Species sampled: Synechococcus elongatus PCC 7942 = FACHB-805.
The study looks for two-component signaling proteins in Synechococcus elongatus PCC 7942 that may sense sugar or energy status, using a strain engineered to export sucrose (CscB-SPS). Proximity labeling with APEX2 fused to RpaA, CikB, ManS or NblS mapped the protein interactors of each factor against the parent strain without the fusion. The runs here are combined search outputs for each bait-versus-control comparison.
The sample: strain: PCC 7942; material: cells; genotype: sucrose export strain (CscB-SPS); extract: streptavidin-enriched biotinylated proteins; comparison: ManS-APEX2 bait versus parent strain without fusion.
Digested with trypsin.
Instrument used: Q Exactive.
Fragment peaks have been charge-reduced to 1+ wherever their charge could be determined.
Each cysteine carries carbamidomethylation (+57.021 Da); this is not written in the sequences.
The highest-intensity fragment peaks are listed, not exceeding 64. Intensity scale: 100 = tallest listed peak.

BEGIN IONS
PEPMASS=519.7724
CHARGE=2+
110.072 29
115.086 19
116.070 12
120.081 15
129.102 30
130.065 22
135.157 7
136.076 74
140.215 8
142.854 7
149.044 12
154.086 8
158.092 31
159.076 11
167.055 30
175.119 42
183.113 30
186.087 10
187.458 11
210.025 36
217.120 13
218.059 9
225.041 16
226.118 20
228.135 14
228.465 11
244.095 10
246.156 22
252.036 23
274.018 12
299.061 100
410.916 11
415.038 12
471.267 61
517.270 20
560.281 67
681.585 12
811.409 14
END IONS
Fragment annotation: 175.119 y1 +R, 246.156 y2 +A, 471.267 y4 +PQ, 811.409 y7 +PQD, 228.135 b2 +LN, 158.092 y1-NH3
ID: LNPQDPQAR
Match confidence: good
Other candidates: nothing close
Mods: none
Molecular formula: C43H71N15O15
Matched intensity: 21%
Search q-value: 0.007
Stretches of unproven order: L1-N2, P3-D5, P6-Q7